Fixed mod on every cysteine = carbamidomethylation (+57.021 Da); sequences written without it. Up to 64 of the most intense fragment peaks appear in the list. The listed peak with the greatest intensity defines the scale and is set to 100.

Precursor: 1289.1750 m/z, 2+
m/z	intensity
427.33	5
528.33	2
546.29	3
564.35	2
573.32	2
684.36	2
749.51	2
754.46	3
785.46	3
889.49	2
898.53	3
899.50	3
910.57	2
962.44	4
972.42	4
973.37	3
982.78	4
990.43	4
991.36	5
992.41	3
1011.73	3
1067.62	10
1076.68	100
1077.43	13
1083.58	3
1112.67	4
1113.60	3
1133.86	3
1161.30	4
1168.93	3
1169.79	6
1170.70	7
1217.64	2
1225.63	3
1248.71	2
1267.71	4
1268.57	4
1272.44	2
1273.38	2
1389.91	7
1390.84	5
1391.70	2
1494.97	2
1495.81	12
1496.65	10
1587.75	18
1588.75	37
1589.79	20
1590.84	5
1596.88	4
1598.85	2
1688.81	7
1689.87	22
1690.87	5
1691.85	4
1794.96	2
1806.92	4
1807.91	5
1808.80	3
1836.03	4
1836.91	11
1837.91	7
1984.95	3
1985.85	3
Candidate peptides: {"AGGAGIPAFFTPTGYGTLIQEGGAPVK": "99%"}
Modifications: none; Monoisotopic mass: 2576.3275 Da; Bond coverage: 12 of 26; Order taken from the database: A1-A4, G5-I6, P7-F9, P12-T13, G14-Y15, Q20-E21, G22-K27
Peak identities:
  528.33 y6
  785.46 y8 +QE
  898.53 y9 +I
  1011.73 y10 +L
  1112.67 y11 +T
  1169.79 y12 +G
  1389.91 y14 +GY
  1587.75 y16 +PT
  1688.81 y17 +T
  1836.03 y18 +F
  1161.30 y23++
  427.33 b6
  889.49 b10
  990.43 b11 +T
  972.42 b11-H2O
  1170.70 b13-H2O
  962.44 a11
  1217.64 a14
  973.37 b11-H2O isotope
  1113.60 y11 isotope

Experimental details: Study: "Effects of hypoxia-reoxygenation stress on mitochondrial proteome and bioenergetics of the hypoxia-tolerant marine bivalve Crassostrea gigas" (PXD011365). The analysed material came from Magallana gigas. Conditions of this sample: material: gill mitochondria; extract: phosphoprotein-enriched mitochondrial proteins. The proteins had been digested by trypsin. Fragment m/z values are accurate only to about 0.5.